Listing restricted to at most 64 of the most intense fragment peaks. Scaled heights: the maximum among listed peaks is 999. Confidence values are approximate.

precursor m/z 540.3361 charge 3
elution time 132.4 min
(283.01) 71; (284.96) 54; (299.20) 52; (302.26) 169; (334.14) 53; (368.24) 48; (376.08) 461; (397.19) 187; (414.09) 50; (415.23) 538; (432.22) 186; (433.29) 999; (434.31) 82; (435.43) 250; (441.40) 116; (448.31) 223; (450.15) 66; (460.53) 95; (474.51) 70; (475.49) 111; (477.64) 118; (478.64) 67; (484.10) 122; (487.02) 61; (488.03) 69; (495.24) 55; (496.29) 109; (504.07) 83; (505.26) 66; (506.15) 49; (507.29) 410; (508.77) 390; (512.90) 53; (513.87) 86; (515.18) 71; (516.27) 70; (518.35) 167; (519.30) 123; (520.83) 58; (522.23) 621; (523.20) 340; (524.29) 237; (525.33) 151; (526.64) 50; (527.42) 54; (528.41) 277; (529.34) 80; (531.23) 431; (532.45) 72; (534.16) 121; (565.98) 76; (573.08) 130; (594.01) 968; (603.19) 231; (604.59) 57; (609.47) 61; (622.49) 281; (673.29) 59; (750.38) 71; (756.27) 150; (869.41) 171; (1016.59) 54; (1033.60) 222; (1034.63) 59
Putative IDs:
#1 (+229.16)-VNLAELFK(+42.01)GK(+229.16) [high, 99%]
Monoisotopic mass: 1617.9860 Da
Mass error: +0.3 ppm
Explained intensity: 46%
Cleavages seen: 5 of 9
Protein's organism: Homo sapiens
Precursor neutral mass: 1617.986 Da
Residues the ladder does not order: V1-E5
Peaks accounted for: 302.26 (y3++) | 376.08 (y1) | 415.23 (a2 or y2-H2O) | 432.22 (y5++) | 433.29 (y2) | 434.31 (y2 isotope) | 435.43 (b6++) | 508.77 (b7++) | 534.16 (precursor-H2O+++) | 594.01 (b8++) | 603.19 (y3) | 622.49 (b9++) | 750.38 (y4) | 756.27 (b5) | 869.41 (b6) | 1016.59 (b7)

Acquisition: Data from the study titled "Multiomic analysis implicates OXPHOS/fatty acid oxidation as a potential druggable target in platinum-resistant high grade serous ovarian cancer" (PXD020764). This one is from Homo sapiens. The digestion used trypsin. Which instrument and fragmentation? Orbitrap Fusion and CID. MS2 resolution: low (0.5 m/z tolerance).